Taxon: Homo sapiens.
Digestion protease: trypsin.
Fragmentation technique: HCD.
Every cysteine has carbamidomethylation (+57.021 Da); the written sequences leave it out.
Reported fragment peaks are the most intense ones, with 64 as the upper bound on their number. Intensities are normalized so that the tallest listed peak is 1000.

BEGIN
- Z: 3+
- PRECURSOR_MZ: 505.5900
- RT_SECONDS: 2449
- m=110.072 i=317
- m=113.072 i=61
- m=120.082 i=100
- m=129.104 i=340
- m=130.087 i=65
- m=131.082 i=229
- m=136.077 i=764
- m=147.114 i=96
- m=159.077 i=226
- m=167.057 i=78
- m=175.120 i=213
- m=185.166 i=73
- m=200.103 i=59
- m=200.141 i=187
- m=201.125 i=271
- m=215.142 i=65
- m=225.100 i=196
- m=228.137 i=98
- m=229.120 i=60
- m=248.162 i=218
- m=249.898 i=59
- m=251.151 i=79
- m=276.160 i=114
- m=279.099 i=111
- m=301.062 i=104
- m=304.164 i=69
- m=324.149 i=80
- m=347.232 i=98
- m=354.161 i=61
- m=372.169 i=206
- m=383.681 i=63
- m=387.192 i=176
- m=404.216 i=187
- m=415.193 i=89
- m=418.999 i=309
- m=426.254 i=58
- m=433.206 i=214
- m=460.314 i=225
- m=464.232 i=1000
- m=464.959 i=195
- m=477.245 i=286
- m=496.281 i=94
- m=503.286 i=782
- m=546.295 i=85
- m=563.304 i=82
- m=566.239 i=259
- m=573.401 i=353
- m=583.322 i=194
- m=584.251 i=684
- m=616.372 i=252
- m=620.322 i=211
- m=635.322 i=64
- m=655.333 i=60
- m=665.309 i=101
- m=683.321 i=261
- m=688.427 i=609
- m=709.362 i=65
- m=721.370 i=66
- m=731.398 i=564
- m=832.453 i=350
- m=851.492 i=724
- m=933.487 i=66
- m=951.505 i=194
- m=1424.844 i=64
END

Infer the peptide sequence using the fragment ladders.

The neutral mass of the precursor (m/z 505.5900, 3+) is 1513.748 Da.

y series, reading in from the C-terminus, initial value water plus a proton (19.018):
y1 147.114: +128.096 = K
y2 276.160: +129.046 = E
y3 404.216: +128.056 = Q
y4 503.286: +99.070 = V
y5 616.372: +113.086 = L/I
y6 731.398: +115.026 = a mass that would fit D
y7 832.453: +101.055 = T
Last y -> MH+ (whole peptide): 682.30 = an unresolved gap

b fragments, read from the N-terminus, starting with one proton (1.007):
b2 225.100: +224.093 = tentatively H + S, order unknown
b3 372.169: +147.069 = F
b5 584.251: +212.082 = tentatively D + P, order unknown
b6 683.321: +99.070 = V

These steps get as far as [gap 224.093]F[gap 212.082]VT[gap 115.026]LVQEK, leaving the gaps open. L stands for leucine or isoleucine, which have the same mass.

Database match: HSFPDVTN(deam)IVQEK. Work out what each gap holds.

HS weighs 224.091, for the gap of 224.093.
PD weighs 212.080, for the gap of 212.082.
N(deam) weighs 115.027, for the gap of 115.026.
Calculated mass 1513.741 Da; observed 1513.748 Da.

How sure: 0.99
Peaks accounted for:
ion	m/z
immonium H	110.07
immonium F	120.08
y1-H2O	129.10
y1-NH3	130.09
y1	147.11
b2	225.10
y2	276.16
b3-H2O	354.16
b3	372.17
b7-H2O²⁺	383.68
y3-NH3	387.19
y3	404.22
y4	503.29
b5-H2O	566.24
b5	584.25
y5	616.37
b6-H2O	665.31
b6	683.32
y6	731.40
y7	832.45